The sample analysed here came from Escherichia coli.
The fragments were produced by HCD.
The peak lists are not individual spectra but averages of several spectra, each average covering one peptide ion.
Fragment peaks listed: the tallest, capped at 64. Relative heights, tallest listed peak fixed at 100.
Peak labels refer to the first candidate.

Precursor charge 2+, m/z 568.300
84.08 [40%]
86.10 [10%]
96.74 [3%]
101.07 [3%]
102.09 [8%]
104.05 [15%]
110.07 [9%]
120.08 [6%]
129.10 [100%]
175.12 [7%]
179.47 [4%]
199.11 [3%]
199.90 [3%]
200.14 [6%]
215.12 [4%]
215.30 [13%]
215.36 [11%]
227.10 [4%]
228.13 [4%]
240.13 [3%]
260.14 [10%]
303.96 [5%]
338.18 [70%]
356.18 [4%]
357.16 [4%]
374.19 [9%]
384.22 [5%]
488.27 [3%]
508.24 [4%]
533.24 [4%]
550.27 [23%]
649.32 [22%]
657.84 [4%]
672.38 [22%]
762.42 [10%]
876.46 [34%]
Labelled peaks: 175.12 y1 +R, 338.18 y2 +Y, 550.27 y4 +PD, 649.32 y5 +V, 762.42 y6 +I, 876.46 y7 +N, 260.14 b2 +MK, 374.19 b3 +N, 533.24 y4-NH3, 356.18 b3-H2O, 357.16 b3-NH3, 200.14 int NI-CO, 228.13 int NI, 84.08 K-NH3 immonium, 86.10 L/I immonium, 104.05 M immonium
Top hit: MKNIVPDYR
Confidence in the match: secure, 99%
Next best: none in contention
Modified residues: none | Explained intensity: 56% | Residues the ladder does not order: M1-K2, P6-D7